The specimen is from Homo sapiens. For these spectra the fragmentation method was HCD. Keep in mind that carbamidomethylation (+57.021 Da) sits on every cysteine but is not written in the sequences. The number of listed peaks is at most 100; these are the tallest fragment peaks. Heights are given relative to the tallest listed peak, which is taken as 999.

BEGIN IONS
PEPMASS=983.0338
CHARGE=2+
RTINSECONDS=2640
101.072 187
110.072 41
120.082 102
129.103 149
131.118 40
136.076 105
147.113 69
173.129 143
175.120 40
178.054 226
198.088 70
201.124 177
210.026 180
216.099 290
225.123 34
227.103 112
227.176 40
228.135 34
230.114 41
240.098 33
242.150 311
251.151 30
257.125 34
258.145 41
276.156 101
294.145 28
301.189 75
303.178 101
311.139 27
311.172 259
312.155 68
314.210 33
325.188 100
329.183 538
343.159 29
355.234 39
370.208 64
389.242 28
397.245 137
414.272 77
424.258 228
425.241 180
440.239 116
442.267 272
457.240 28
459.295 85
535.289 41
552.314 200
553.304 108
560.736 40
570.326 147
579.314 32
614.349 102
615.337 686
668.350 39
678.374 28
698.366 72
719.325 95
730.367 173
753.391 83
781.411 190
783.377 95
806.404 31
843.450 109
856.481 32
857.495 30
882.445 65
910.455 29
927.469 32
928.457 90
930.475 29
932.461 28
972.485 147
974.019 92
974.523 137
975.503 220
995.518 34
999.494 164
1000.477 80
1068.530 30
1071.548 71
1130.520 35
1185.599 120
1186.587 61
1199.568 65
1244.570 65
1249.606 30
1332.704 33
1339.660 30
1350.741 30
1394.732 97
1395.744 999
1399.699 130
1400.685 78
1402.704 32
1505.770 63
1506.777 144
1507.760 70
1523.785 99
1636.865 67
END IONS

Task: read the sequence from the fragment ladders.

In neutral form, the 2+ precursor at m/z 983.0338 has a mass of 1964.053 Da.

y series, C-terminal residue first, counted from water plus a proton (19.018):
y1 147.113: +128.095 = K
y2 276.156: +129.043 = tentatively E
y3 389.242: +113.086 = L/I
y5 615.337: +226.095 = a gap that could be E + P
y6 730.367: +115.030 = D
y7 843.450: +113.083 = L/I
y8 972.485: +129.035 = E
y9 1071.548: +99.063 = V
y10 1185.599: +114.051 = N
y12 1395.744: +210.145 = a gap that could be L/I + P
y13 1523.785: +128.041 = Q
y14 1636.865: +113.080 = L/I
Step from the last y ion to MH+: 328.20 = residues not identified by this step

Reading from the N-terminal end, the b series starts at a proton (1.007):
b2 216.099: +215.092 = a gap that could be N + T, or Q + S
b3 329.183: +113.084 = L/I
b4 442.267: +113.084 = L/I
b5 570.326: +128.059 = Q
b 1350.741: +780.415 = residues not identified by this step

These steps get as far as [215.092 Da]LLQ[210.145 Da]NVELD[226.095 Da]L[129.043 Da]K, leaving the gaps open. Leu and Ile weigh the same, so both are written L.

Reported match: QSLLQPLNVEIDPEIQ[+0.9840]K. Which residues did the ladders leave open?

QS weighs 215.091, for the gap of 215.092.
PL weighs 210.137, for the gap of 210.145.
PE weighs 226.095, for the gap of 226.095.
Q[+0.9840] weighs 129.043, for the gap of 129.043.
The peptide's calculated mass is 1964.047 Da.

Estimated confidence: 0.99
Ion assignments: y12 (1395.744) | y5 (615.337) | b3 (329.183) | internal LQ (242.150) | b2 (216.099) | b4 (442.267) | b3-H2O (311.172) | b4-H2O (424.258) | b5-H2O (552.314) | a1 (101.072) | b4-NH3 (425.241) | internal SL (201.124) | y6 (730.367) | y1-H2O (129.103) | y8 (972.485) | b5 (570.326) | y13-NH3 (1506.777) | internal SL-CO (173.129) | precursor-NH3²⁺ (974.523) | y10 (1185.599) | internal PE (227.103) | y7 (843.450) | b5-NH3 (553.304) | y2 (276.156) | internal PLN (325.188) | y13 (1523.785) | precursor-H2O²⁺ (974.019) | y13-H2O²⁺ (753.391) | a4 (414.272) | a3 (301.189) | y12²⁺ (698.366) | y9 (1071.548) | b2-H2O (198.088) | y1 (147.113) | b3-NH3 (312.155) | y14 (1636.865) | y13-H2O (1505.770) | y2-H2O (258.145) | internal LL (227.176) | internal LLQ (355.234) | internal LN (228.135) | internal SLL (314.210) | b12-H2O (1332.704) | b12 (1350.741) | internal NVE (343.159) | y3 (389.242)